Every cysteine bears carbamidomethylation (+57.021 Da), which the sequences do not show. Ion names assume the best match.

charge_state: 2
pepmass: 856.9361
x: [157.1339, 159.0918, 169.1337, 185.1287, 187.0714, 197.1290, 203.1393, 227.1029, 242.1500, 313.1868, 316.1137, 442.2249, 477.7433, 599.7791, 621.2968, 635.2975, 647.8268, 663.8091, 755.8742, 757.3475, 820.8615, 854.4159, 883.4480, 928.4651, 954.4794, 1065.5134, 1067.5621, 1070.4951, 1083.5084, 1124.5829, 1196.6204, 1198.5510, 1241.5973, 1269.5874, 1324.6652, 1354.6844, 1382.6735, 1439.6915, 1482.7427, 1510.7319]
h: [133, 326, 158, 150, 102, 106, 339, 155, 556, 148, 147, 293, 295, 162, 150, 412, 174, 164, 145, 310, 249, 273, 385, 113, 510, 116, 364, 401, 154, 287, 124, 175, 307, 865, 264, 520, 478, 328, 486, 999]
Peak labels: y2 at 203.1393 | b2 at 187.0714 | b3 at 316.1137 | b7 at 854.4159 | b9 at 1070.4951 | b10 at 1198.5510 | b10(2+) at 599.7791 | b11 at 1269.5874 | b11(2+) at 635.2975 | b12 at 1382.6735 | b13 at 1439.6915 | b14 at 1510.7319 | b14(2+) at 755.8742 | y2-H2O at 185.1287 | y4-H2O at 313.1868 | a11 at 1241.5973 | a12 at 1354.6844 | a14 at 1482.7427 | int(PV-CO) at 169.1337 | int(PV) at 197.1290 | int(EP) at 227.1029 | int(AIG) at 242.1500 | imm. W at 159.0918
Possible sequences:
1) ADEPVWRSEQAIGAIA 0.99
Mods: none
Bonds covered: 9 of 15
Protein match: Plexin-C1 (Plxnc1, Q9QZC2)
Species: Mus musculus
Neutral mass: 1711.858 Da
Order not shown by the fragments: A1-D2, P4-R7, S8-E9, I15-A16

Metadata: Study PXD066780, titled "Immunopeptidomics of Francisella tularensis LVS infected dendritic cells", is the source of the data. Sample preparation did not include digestion with a protease. Note that the instrument was Q Exactive.